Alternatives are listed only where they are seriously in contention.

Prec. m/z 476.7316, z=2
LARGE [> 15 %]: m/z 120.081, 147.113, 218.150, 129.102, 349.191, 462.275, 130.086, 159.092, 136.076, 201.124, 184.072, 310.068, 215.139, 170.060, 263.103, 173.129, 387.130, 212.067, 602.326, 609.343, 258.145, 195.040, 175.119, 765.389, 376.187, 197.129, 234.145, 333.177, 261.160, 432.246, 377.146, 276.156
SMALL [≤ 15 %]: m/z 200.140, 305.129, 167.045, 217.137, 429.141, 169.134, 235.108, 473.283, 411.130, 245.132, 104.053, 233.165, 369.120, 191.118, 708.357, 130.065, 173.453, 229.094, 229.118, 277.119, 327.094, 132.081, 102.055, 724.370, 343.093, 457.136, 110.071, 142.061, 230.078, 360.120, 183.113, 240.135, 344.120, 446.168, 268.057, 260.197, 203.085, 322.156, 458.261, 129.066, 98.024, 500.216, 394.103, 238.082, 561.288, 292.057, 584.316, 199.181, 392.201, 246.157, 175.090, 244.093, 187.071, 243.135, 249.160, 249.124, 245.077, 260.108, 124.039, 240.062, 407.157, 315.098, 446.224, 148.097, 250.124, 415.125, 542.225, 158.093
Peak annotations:
mz,ion
104.053,immonium M
120.081,immonium F
129.102,y(1)-18
130.086,y(1)-17
147.113,y(1)
200.140,y(2)-18
201.124,y(2)-17
212.067,b(2)-17
218.150,y(2)
229.094,b(2)
327.094,b(3)-17
344.120,b(3)
349.191,y(3)
376.187,int(DFL)
377.146,int(NDF)
392.201,int(FLM)
462.275,y(4)
609.343,y(5)
724.370,y(6)
Putative IDs:
* NNDFLMAK, 0.99
Modified residues: none
Cleavages seen: 6 of 7
From protein: GTPase Der (der, Q8RGV7)
Species: Fusobacterium nucleatum
Neutral mass: 951.449 Da
Order taken from the database: none

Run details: Species: Fusobacterium nucleatum subsp. nucleatum ATCC 23726. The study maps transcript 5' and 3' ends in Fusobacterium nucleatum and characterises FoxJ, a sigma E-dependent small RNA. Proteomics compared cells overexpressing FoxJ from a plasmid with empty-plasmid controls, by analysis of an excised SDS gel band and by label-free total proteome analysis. Experimental condition: strain: ATCC 23726; material: cells; genome: NZ_CP028109.1. Proteolytic enzyme: trypsin. Fragmentation by HCD; spectra measured on Orbitrap Fusion.